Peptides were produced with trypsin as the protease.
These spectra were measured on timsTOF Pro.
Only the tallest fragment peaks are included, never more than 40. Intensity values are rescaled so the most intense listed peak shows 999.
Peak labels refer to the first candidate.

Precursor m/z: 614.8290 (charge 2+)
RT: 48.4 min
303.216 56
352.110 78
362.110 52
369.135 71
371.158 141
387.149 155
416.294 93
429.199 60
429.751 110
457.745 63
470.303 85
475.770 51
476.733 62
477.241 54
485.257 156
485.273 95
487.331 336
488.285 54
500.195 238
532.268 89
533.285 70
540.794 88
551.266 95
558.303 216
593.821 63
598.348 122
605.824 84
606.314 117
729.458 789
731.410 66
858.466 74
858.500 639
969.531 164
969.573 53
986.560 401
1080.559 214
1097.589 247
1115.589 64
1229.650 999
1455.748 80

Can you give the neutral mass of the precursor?
1227.643 Da, which is the difference m/z − 1.00728 multiplied by 2.

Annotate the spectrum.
{"303.22": "y2", "416.29": "y3", "487.33": "y4", "729.46": "y6", "858.50": "y7", "429.75": "y7 2+", "986.56": "y8", "1115.59": "y9", "558.30": "y9 2+", "371.16": "b3", "500.20": "b4", "470.30": "y4-NH3", "969.53": "y8-NH3", "485.27": "y8-NH3 2+", "1097.59": "y9-H2O", "605.82": "parent-H2O 2+", "606.31": "parent-NH3 2+", "387.15": "internal EQE"}

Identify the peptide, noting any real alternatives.
  [+42.0106]-AEQELEALRK | 99%

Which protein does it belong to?
Programmed cell death protein 5 (PDCD5, Q2HJH9), residues 2 to 11.

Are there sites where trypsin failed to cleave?
Count: 1. Location: after R9.